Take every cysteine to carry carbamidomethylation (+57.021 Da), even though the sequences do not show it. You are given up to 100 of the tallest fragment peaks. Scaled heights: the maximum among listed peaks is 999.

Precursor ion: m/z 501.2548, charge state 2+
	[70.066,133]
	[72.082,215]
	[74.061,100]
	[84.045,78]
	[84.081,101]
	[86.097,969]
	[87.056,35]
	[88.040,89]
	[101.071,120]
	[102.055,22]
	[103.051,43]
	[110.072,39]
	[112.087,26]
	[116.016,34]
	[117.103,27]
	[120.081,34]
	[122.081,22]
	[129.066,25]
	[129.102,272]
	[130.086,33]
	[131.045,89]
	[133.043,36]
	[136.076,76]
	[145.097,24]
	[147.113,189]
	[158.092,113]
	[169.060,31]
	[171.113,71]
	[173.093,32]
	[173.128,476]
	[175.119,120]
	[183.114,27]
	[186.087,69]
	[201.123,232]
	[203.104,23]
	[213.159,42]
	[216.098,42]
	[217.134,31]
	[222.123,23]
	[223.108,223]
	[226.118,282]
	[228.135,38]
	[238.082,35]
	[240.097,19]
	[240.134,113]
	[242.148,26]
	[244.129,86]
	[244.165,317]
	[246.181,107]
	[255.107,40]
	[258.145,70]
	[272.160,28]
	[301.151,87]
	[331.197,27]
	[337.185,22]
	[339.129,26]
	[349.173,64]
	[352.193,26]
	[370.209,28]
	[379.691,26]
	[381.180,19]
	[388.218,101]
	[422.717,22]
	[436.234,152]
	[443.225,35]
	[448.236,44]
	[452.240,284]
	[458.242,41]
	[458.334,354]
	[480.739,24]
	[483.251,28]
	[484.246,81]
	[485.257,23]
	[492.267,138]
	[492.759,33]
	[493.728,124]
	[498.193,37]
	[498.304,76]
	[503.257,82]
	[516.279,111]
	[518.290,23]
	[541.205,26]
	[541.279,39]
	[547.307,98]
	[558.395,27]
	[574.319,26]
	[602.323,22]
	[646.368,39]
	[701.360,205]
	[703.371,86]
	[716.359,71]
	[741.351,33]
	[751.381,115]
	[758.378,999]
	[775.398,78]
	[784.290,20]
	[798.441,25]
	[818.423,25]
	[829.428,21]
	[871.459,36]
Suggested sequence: (+43.01)-SLGGQQGSPK
Conf.: secure
Formula: C40H68N14O16
Monoisotopic mass: 1000.4938 Da
Error: +1.3 ppm
Matched intensity: 50%
Bonds covered: 8 of 9
Protein match: IQ motif and SEC7 domain-containing protein 1 (IQSEC1, Q6DN90)
Protein positions: 410-419
Species: Homo sapiens
Observed mass: 1000.495 Da
Order not shown by the fragments: G4-Q5
Fragment assignments: {"y1": 147.113, "y2": 244.165, "y3": 331.197, "y4": 388.218, "y5": 516.279, "y7": 701.360, "y8": 758.378, "y8²⁺": 379.691, "y9": 871.459, "y9²⁺": 436.234, "b1": 131.045, "b2": 244.129, "b3": 301.151, "y1-H2O": 129.102, "y1-NH3": 130.086, "y4-H2O": 370.209, "y8-NH3": 741.351, "b2-H2O": 226.118, "a1": 103.051, "internal-GQ-CO": 158.092, "internal-LG": 171.113, "internal-GQ": 186.087, "internal-LGG": 228.135, "imm. P": 70.066, "imm. Q-NH3": 84.045, "imm. K-NH3": 84.081, "imm. L/I": 86.097, "imm. Q": 101.071}

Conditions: The sample under study is from Homo sapiens. Conditions of this sample: strain: U2OS; extract: His10-SUMO-2 conjugate purification (denaturing). Peptides were generated by digestion with trypsin. Fragmentation was done with HCD.